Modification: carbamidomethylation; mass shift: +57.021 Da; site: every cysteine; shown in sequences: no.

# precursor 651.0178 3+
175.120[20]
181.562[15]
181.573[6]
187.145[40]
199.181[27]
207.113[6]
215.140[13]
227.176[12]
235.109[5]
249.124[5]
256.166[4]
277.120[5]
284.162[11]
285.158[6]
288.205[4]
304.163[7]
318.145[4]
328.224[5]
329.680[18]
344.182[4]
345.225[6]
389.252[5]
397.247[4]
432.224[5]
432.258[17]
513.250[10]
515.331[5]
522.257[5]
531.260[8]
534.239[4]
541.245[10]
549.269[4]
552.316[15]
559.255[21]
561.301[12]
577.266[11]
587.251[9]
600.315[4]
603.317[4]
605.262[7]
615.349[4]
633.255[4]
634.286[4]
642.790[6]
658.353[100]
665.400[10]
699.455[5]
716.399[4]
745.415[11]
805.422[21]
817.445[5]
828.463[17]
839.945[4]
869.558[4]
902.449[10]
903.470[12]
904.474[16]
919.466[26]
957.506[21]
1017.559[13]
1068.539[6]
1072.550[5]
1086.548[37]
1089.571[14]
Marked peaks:
  175.120 y1
  288.205 y2
  345.225 y3
  432.258 y4
  561.301 y5
  658.353 y6
  329.680 y6 2+
  805.422 y7
  919.466 y8
  1089.571 y9
  227.176 b2
  328.224 b3
  1072.550 y9-NH3
  600.315 y10-H2O 2+
  397.247 b4-H2O
  615.349 b6-H2O
  716.399 b7-H2O
  199.181 a2
  187.145 internal LT-CO
  207.113 internal SF-CO
  215.140 internal LT
  235.109 internal SF
  285.158 internal K[Acetyl]N
  432.224 internal K[Acetyl]NF
Candidate sequences:
#1 LLTSFATQK[Acetyl]NFPESGIR (near certain, 99%)
Calculated monoisotopic mass: 1950.0211 Da | Precursor mass error: +5.4 ppm | Explained intensity: 51% | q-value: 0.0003 | Protein: GLC7-interacting protein 3 (GIP3, Q03016) | Organism: Saccharomyces cerevisiae | Neutral mass: 1950.032 Da

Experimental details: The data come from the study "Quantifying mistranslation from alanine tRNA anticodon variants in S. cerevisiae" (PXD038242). Sample species: Saccharomyces cerevisiae. Conditions of this sample: material: cells; medium: medium lacking leucine and uracil. Cleaved with trypsin. Data were collected with HCD fragmentation on Orbitrap Eclipse.